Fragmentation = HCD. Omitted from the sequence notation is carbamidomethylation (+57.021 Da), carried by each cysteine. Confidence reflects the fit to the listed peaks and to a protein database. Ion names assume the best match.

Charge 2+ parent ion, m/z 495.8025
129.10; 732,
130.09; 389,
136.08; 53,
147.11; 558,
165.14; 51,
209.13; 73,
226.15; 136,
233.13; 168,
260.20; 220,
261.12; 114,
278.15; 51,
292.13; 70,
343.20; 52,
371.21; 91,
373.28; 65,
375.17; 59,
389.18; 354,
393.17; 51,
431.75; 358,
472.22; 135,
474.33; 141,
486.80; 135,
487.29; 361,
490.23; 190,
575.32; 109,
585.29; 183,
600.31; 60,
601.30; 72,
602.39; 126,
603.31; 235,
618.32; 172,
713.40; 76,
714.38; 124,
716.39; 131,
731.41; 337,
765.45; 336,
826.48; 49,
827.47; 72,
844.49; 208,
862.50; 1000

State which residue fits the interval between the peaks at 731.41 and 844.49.
Peak-to-peak difference 113.08; matches leucine or isoleucine (L/I), residue mass 113.08.

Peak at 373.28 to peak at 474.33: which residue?
A residue mass of 101.05, that of threonine (T), matches the observed gap of 101.05.

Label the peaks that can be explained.
129.10 (y1-H2O) | 130.09 (y1-NH3) | 136.08 (Y immonium) | 147.11 (y1) | 209.13 (b2-NH3) | 226.15 (b2) | 233.13 (internal-PY-CO) | 260.20 (y2) | 261.12 (internal-PY) | 292.13 (internal-YQ) | 343.20 (internal-QTL) | 371.21 (b3-H2O) | 373.28 (y3) | 375.17 (internal-YQT-H2O) | 389.18 (internal-PYQ) | 393.17 (internal-YQT) | 431.75 (y7 2+) | 474.33 (y4) | 486.80 (p-H2O 2+) | 487.29 (p-NH3 2+) | 490.23 (internal-PYQT) | 600.31 (b5-H2O) | 601.30 (b5-NH3) | 602.39 (y5) | 603.31 (internal-PYQTL) | 618.32 (b5) | 713.40 (b6-H2O) | 714.38 (b6-NH3) | 716.39 (internal-PYQTLI) | 731.41 (b6) | 765.45 (y6) | 826.48 (b7-H2O) | 827.47 (b7-NH3) | 844.49 (b7) | 862.50 (y7)

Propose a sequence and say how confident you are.
1. KPYQTLIK, firm

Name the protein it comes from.
Lysozyme g-like protein 2 (LYG2, Q86SG7), residues 78 to 85.

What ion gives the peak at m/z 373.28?
The m/z 373.28 peak is y3, meaning the last 3 residues (LIK), charge 1+.

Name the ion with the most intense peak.
Ion y7 is the peak at m/z 862.50: the last 7 residues (PYQTLIK), charge 1+.

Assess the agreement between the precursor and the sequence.
m/z calculated: 495.8028. Resulting error: -0.5 ppm.